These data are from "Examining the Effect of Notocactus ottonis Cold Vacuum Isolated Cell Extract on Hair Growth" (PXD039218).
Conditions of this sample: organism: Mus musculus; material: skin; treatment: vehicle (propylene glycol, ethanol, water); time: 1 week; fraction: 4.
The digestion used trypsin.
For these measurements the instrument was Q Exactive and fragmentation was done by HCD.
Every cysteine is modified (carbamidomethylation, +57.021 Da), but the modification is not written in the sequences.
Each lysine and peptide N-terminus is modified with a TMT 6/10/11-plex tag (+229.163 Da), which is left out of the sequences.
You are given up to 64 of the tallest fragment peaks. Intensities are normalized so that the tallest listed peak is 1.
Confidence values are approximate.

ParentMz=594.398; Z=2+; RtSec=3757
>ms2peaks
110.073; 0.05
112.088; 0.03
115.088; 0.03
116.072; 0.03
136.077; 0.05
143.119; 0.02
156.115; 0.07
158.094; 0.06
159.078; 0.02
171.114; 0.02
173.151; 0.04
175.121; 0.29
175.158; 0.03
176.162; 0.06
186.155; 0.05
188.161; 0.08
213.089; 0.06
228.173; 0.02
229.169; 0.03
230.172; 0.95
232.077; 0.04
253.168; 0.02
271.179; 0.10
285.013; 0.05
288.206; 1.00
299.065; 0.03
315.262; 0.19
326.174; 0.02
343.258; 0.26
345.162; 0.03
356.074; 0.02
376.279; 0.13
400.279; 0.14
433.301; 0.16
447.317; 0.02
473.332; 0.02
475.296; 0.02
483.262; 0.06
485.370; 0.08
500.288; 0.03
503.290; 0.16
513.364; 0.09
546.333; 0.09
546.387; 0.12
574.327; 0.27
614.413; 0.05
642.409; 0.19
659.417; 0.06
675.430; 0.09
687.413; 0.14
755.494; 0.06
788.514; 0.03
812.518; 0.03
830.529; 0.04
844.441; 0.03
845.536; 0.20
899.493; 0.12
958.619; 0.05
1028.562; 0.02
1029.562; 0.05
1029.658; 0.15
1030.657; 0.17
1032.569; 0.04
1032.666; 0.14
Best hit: LGLELGK
Confidence: 0.95
Theoretical neutral mass: 1186.7691 Da
Share of listed intensity explained: 41%
Measured neutral mass: 1186.781 Da
Peak labels: 376.279 (y(1)) | 433.301 (y(2)) | 546.387 (y(3)) | 675.430 (y(4)) | 788.514 (y(5)) | 845.536 (y(6)) | 343.258 (b(1)) | 400.279 (b(2)) | 513.364 (b(3)) | 642.409 (b(4)) | 755.494 (b(5)) | 812.518 (b(6)) | 315.262 (a(1)) | 485.370 (a(3)) | 614.413 (a(4)) | 230.172 (tag ion)